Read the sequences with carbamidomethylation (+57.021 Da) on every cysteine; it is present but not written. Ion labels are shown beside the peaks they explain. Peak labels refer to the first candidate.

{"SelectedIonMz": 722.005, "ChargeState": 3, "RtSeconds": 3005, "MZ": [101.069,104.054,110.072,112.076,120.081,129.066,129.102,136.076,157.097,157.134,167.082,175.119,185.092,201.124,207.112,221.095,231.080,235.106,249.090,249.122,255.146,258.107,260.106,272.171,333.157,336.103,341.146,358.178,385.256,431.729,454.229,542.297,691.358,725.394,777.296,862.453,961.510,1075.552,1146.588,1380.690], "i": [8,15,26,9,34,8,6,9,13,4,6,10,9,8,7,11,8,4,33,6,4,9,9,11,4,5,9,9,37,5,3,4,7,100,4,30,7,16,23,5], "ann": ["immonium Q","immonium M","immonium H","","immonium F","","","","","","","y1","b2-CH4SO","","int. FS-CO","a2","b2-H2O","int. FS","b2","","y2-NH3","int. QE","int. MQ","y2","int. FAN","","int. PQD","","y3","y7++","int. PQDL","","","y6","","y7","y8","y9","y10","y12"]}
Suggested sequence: M(ox)TMQEFSFANVHPQDLPR (confident)
Theoretical neutral mass: 2162.9877 Da; Intensity explained: 82%; Backbone bonds with an ion: 10 of 17; Order not shown by the fragments: M1-T2, M3-F6, S7-F8, P13-D15

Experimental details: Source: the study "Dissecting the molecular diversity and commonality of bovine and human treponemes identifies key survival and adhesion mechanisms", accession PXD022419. The sample: organism: Treponema pedis; material: cell pellet. Digestion of the proteins employed trypsin. Run on Q Exactive.